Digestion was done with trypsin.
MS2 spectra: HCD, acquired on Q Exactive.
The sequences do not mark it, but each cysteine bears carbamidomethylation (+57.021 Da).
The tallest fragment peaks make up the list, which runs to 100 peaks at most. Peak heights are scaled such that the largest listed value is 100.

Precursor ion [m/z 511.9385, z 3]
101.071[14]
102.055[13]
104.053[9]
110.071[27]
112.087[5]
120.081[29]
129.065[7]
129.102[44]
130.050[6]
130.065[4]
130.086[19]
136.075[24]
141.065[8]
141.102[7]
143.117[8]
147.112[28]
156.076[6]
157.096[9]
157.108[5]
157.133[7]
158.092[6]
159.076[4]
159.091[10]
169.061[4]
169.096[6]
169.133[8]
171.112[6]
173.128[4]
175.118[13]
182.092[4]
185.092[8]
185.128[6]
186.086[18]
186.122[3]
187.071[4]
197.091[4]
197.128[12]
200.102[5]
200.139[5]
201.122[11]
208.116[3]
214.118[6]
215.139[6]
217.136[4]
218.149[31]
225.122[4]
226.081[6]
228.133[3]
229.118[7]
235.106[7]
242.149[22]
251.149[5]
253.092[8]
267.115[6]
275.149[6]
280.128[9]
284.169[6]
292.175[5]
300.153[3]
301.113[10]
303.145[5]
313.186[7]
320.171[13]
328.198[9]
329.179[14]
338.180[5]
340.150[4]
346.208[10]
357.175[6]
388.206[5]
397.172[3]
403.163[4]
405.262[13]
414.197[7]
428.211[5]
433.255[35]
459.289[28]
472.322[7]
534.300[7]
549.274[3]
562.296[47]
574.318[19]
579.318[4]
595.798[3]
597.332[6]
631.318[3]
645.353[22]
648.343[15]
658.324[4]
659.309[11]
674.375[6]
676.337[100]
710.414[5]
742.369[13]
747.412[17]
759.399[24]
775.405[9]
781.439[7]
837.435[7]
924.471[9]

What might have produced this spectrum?
RYLENVNADLQAK (0.99)

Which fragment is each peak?
  101.07 Imm-Q
  102.06 Imm-E
  112.09 Imm-R-NH3
  129.10 y1-H2O
  130.09 y1-NH3
  136.08 Imm-Y
  147.11 y1
  158.09 int NA-CO
  159.08 int AD-CO
  186.09 int NA
  186.12 int NV-CO
  187.07 int AD
  200.10 int QA
  200.14 y2-H2O
  201.12 y2-NH3
  214.12 int NV
  218.15 y2
  229.12 int DL
  242.15 int LQ
  292.18 a2
  300.15 int ADL
  301.11 int NAD
  303.15 b2-NH3
  313.19 int LQA
  320.17 b2
  328.20 y3-H2O
  329.18 y3-NH3
  346.21 y3
  357.18 int LEN
  388.21 b6^2
  405.26 a3
  414.20 int NADL
  428.21 int ADLQ
  433.26 b3
  459.29 y4
  534.30 a4
  562.30 b4
  574.32 y5
  645.35 y6
  648.34 a5
  658.32 b5-H2O
  659.31 b5-NH3
  676.34 b5
  742.37 y7-NH3
  747.41 a6
  759.40 y7
  775.41 b6